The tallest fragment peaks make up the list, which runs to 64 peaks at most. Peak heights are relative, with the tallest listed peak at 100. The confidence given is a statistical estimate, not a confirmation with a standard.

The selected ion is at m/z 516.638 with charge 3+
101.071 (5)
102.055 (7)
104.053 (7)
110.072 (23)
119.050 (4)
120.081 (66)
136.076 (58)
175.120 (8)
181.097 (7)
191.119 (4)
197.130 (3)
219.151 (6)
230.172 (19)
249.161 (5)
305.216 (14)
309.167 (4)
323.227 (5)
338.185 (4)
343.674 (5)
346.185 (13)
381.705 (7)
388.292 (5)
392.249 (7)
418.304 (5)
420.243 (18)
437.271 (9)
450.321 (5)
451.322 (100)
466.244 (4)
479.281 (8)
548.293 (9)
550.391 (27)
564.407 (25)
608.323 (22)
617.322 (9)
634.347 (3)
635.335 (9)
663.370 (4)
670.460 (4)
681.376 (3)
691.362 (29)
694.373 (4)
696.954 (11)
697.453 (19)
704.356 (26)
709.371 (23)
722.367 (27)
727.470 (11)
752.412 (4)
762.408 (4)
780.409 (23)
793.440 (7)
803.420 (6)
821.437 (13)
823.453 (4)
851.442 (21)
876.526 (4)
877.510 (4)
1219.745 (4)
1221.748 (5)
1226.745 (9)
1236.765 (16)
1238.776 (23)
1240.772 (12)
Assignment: [+304.2071]-SSETAAFVK[+304.2071]
Assignment confidence: 99%
Mods: a TMTpro tag on the N-terminus and a TMTpro tag on K9
Chemical formula: C57[13C]14H116N12[15N]4O21
Calculated monoisotopic mass: 1546.8852 Da
Matched intensity: 44%
Backbone bonds with an ion: 8 of 8
Species: Mus musculus
Neutral mass: 1546.892 Da
Order not fixed by the main ion series: none
Annotation:
101.071 (5) [n/a]
102.055 (7) [imm E]
104.053 (7) [n/a]
110.072 (23) [n/a]
119.050 (4) [n/a]
120.081 (66) [imm F]
136.076 (58) [n/a]
175.120 (8) [n/a]
181.097 (7) [n/a]
191.119 (4) [n/a]
197.130 (3) [n/a]
219.151 (6) [n/a]
230.172 (19) [n/a]
249.161 (5) [n/a]
305.216 (14) [tag ion]
309.167 (4) [n/a]
323.227 (5) [n/a]
338.185 (4) [n/a]
343.674 (5) [n/a]
346.185 (13) [n/a]
381.705 (7) [n/a]
388.292 (5) [n/a]
392.249 (7) [b1]
418.304 (5) [n/a]
420.243 (18) [n/a]
437.271 (9) [n/a]
450.321 (5) [n/a]
451.322 (100) [y1]
466.244 (4) [n/a]
479.281 (8) [b2]
548.293 (9) [n/a]
550.391 (27) [y2]
564.407 (25) [n/a]
608.323 (22) [b3]
617.322 (9) [n/a]
634.347 (3) [n/a]
635.335 (9) [n/a]
663.370 (4) [n/a]
670.460 (4) [n/a]
681.376 (3) [a4]
691.362 (29) [b4-H2O]
694.373 (4) [n/a]
696.954 (11) [n/a]
697.453 (19) [y3]
704.356 (26) [n/a]
709.371 (23) [b4]
722.367 (27) [n/a]
727.470 (11) [n/a]
752.412 (4) [a5]
762.408 (4) [n/a]
780.409 (23) [b5]
793.440 (7) [n/a]
803.420 (6) [n/a]
821.437 (13) [n/a]
823.453 (4) [a6]
851.442 (21) [b6]
876.526 (4) [n/a]
877.510 (4) [n/a]
1219.745 (4) [n/a]
1221.748 (5) [n/a]
1226.745 (9) [n/a]
1236.765 (16) [n/a]
1238.776 (23) [n/a]
1240.772 (12) [n/a]
Likely co-fragmented peptide: [+304.2071]-DQSSVYLK[+304.2071], 3+, precursor 516.64. Ions: y2 564.41, b3 635.34, b4 722.37, y3 727.47, b5 821.44

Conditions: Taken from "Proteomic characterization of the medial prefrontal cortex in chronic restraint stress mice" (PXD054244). Species of origin: Mus musculus. Sample conditions: material: medial prefrontal cortex. The digestion used trypsin. The measurements were made on Orbitrap Fusion Lumos.